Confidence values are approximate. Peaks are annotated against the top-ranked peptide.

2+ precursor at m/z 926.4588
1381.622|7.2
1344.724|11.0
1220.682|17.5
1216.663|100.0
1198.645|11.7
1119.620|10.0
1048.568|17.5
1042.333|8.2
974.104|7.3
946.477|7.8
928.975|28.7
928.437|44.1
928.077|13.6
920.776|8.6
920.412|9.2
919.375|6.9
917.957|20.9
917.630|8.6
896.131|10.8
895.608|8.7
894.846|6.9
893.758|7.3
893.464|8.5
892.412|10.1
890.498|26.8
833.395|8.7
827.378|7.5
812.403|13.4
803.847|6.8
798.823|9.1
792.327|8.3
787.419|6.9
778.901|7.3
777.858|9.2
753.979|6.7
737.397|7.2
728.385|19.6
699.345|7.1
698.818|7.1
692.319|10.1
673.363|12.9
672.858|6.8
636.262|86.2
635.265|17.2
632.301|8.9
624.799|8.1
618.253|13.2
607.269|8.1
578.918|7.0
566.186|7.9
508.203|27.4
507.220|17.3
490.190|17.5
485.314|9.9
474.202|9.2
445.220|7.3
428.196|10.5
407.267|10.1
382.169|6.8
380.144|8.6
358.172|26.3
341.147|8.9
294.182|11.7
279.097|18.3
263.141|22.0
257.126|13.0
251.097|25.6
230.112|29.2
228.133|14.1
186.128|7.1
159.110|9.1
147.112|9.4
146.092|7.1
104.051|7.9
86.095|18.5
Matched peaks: y1 +K = 147.112, y2 +F = 294.182, y3 +I = 407.267, y8 = 890.498, y10 +GT = 1048.568, y11 +A = 1119.620, y12 +P = 1216.663, y13 +Q = 1344.724, y13^2+ = 672.858, y15^2+ +TQ = 787.419, b2 +DY = 279.097, b3 +T = 380.144, b4 +Q = 508.203, b5 +Q = 636.262, y12-H2O = 1198.645, y14-NH3^2+ = 728.385, y15-NH3^2+ = 778.901, b4-H2O = 490.190, b5-H2O = 618.253, precursor-NH3^2+ = 917.957, int. TQ = 230.112, int. QQ = 257.126, int. TQQ = 358.172, Imm-L/I = 86.095
Interpretation: DYTQQPAGTPTLGDIFK - very strong
Modifications: none
Formula: C83H126N20O28
Calculated mass: 1850.9050 Da
Precursor error: -1.1 ppm
Matched intensity: 49%
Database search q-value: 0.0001
Organism: Methylotuvimicrobium alcaliphilum
Precursor neutral mass: 1850.903 Da
Residues the ladder does not order: D1-Y2, G8-T9, P10-D14

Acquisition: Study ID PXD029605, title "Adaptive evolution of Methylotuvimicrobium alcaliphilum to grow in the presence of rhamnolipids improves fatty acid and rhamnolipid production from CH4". This one is from Methylotuvimicrobium alcaliphilum 20Z. Recorded for this sample: material: cells; medium: Pi medium with methane. For digestion, trypsin was used. Spectrometer: 6550 iFunnel Q-TOF LC/MS.